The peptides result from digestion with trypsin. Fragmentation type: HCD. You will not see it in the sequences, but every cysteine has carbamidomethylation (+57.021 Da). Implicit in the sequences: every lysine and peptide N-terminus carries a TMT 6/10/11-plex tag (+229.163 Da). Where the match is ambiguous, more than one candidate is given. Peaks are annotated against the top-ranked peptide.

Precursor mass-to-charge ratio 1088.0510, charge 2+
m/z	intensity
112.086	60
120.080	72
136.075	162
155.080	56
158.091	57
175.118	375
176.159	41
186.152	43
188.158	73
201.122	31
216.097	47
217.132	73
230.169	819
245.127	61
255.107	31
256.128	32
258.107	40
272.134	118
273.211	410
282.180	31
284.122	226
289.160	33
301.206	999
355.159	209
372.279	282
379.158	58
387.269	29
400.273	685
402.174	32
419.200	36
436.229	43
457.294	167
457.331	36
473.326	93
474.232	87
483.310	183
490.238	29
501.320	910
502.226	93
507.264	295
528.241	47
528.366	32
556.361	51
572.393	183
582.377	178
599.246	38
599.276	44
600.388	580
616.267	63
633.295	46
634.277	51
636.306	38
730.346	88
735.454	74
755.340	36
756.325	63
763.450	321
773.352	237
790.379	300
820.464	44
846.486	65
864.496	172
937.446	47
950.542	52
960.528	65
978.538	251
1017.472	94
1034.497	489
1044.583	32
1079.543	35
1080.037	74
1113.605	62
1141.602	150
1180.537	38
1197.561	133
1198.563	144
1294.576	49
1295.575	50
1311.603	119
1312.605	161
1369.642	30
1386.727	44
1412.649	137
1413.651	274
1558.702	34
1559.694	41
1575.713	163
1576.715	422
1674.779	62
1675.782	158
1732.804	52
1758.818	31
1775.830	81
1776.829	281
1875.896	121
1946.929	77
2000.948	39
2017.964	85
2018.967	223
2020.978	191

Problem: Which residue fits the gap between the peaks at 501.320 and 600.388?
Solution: That is a gap of 99.068, so it matches valine (V) (residue mass 99.068).

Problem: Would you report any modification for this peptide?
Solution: Nope.

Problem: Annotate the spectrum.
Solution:
mz,ion
112.086,imm R-NH3
120.080,imm F
136.075,imm Y
155.080,internal-PG
158.091,y1-NH3
175.118,y1
201.122,internal-VT
216.097,internal-TN
217.132,internal-PF-CO
230.169,whole tag
245.127,internal-PF
258.107,internal-GEA
272.134,y2-NH3
273.211,a1
284.122,internal-PGE
289.160,y2
301.206,b1
355.159,internal-PGEA
372.279,a2
379.158,internal-YTN
400.273,b2
419.200,y3-NH3
436.229,y3
473.326,a3
483.310,b3-H2O
490.238,y4-NH3
501.320,b3
502.226,internal-PGEAF
507.264,y4
528.241,internal-PFPGE
572.393,a4
582.377,b4-H2O
599.276,internal-PFPGEA
600.388,b4
616.267,internal-PGEAFN
636.306,y5
735.454,a5
763.450,b5
773.352,y7-NH3
790.379,y7
846.486,b6-H2O
864.496,b6
937.446,y8
950.542,a7
960.528,b7-H2O
978.538,b7
1017.472,y9-NH3
1034.497,y9
1079.543,parent-NH3++
1080.037,parent-NH3++ isotope
1113.605,a8
1141.602,b8
1180.537,y10-NH3
1197.561,y10
1198.563,y10 isotope
1294.576,y11-NH3
1295.575,y11-NH3 isotope
1311.603,y11
1312.605,y11 isotope
1412.649,y12
1575.713,y13
1674.779,y14
1775.830,y15

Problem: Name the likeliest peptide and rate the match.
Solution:
1) AVTVYTNYPFPGEAFNR - almost certain, 99%

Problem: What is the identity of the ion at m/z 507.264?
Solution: What appears at m/z 507.264 is y4, namely the last 4 residues (AFNR), charge 1+.

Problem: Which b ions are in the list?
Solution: b1, b2, b3, b4, b5, b6, b7 and b8.

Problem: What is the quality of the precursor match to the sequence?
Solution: The deviation from the calculated m/z of 1088.0572 is -5.7 ppm.

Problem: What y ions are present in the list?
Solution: y1, y2, y3, y4, y5, y7, y8, y9, y10, y11, y12, y13, y14 and y15.